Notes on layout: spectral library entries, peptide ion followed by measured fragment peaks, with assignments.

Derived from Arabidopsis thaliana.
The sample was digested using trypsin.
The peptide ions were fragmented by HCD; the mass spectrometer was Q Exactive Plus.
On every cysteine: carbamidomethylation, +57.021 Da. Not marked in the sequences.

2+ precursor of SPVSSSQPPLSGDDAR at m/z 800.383
101.071 72 immonium Q
110.071 48
120.081 30
127.039 30
129.102 80
136.075 71
157.097 231 a(2)
161.372 30
169.097 35
169.133 112 int(PV-CO)
175.071 37 int(SS)
175.118 199 y(1)
183.149 31
185.092 314 b(2)
197.128 93 int(PV)
216.097 53 int(SQ)
226.119 32 int(QP)
246.156 539 y(2)
252.108 33
266.150 171 b(3)-H2O
284.160 238 b(3)
316.125 33
335.173 41
353.181 117 b(4)-H2O
361.184 128 y(3)
371.191 126 b(4)
390.161 39 int(SSSQ)
425.157 30
440.213 103 b(5)-H2O
440.620 32
458.225 41 b(5)
464.230 138 y(9)^2+
494.219 33
495.219 35
509.230 44
512.232 43
518.765 48
524.237 33
533.229 45 y(5)
562.276 81
605.267 35
620.264 77 y(6)
670.320 65
673.305 47 b(7)
682.306 68
732.322 34
734.323 34
752.304 35
755.334 61
764.318 46
770.361 48 b(8)
771.338 39
782.353 136
803.353 40
830.402 172 y(8)
909.420 90
927.271 64
927.451 999 y(9)
967.855 34
1038.493 72 y(10)-NH3
1142.525 113 y(11)
1229.562 76 y(12)
1316.607 142 y(13)
1317.591 70
Posterior probability: 99%

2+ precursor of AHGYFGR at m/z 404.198
100.051 23
102.055 31
110.071 999 immonium H
112.087 79 immonium R-NH3
113.071 25
115.087 59
116.071 66
119.049 33
120.081 349 immonium F
129.066 22
129.102 128
130.086 50
136.076 337 immonium Y
136.087 281
138.066 31
143.118 24
147.113 64
148.087 40
157.108 24 y(1)-H2O
158.092 170 y(1)-NH3
164.082 64
166.061 234
167.093 39 int(HG-CO)
172.107 40
175.086 31
175.119 287 y(1)
181.108 338 a(2)
185.165 55
192.076 363
193.097 84 int(GY-CO)
195.088 99 int(HG)
205.097 29 int(FG)
209.103 559 b(2)
215.114 110 y(2)-NH3
221.091 70 int(GY)
223.107 30
232.140 59 y(2)
239.114 34
248.114 37 b(3)-H2O
256.144 38
266.125 64 b(3)
269.122 22
283.143 30
286.151 27
299.060 22
333.188 23
359.675 29
362.181 156 y(3)-NH3
366.154 46
368.679 209 y(6)^2+
379.209 78 y(3)
386.679 191
388.203 23
394.148 22
462.232 29
513.221 35
542.272 123 y(4)
564.256 27
582.266 40 y(5)-NH3
593.269 29
594.273 60
599.293 877 y(5)
618.270 24
643.358 48
Posterior probability: 99%